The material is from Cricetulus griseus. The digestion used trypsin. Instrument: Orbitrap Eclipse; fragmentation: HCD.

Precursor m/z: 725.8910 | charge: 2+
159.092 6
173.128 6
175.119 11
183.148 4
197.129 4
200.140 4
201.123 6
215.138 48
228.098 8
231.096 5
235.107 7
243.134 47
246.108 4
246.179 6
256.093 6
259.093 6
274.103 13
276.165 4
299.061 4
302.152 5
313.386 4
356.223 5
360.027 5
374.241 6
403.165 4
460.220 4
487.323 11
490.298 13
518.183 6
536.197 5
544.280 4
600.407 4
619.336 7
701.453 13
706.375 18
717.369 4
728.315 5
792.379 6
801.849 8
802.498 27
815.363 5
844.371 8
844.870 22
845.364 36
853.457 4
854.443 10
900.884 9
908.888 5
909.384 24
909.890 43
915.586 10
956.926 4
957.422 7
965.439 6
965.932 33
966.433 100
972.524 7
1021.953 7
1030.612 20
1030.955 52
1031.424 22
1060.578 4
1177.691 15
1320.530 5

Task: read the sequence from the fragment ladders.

The neutral mass calculated from the precursor m/z 725.8910 and charge 2+ is 1449.767 Da.

For the y series, read from the C-terminus and start from water plus a proton (19.018):
y2 246.179: +227.161 = perhaps K + V (order unknown)
y3 374.241: +128.062 = Q
y4 487.323: +113.082 = L/I
y5 600.407: +113.084 = L/I
y6 701.453: +101.046 = T
y7 802.498: +101.045 = T
y8 915.586: +113.088 = L/I
y9 1030.612: +115.026 = D
y10 1177.691: +147.079 = F
Last y ion to MH+: 273.08 = a gap of unknown composition

With a proton (1.007) as the starting point, the b ladder from the N-terminus reads:
b? 274.103: +273.096 = perhaps C(+57.02) + L/I, or S + W (order unknown)
b? 536.197: +262.094 = perhaps D + F, or M + M (order unknown)

So far the sequence reads (273.096 Da)FDLTTLLQ(227.161 Da), with masses in place of the unread parts. Read L as L or I.

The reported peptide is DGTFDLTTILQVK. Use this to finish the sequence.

The gap of 273.096 is DGT, calculated 273.096.
The gap of 227.161 is VK, calculated 227.163.
The whole peptide comes to 1449.772 Da, against 1449.767 measured.

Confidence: 99%
Assignments: 802.498: y7, 1030.612: y9, 1177.691: y10, 274.103: b3, 701.453: y6, 487.323: y4, 915.586: y8, 374.241: y3, 256.093: b3-H2O, 518.183: b5-H2O, 246.179: y2, 536.197: b5, 600.407: y5, 246.108: a3, 403.165: b4-H2O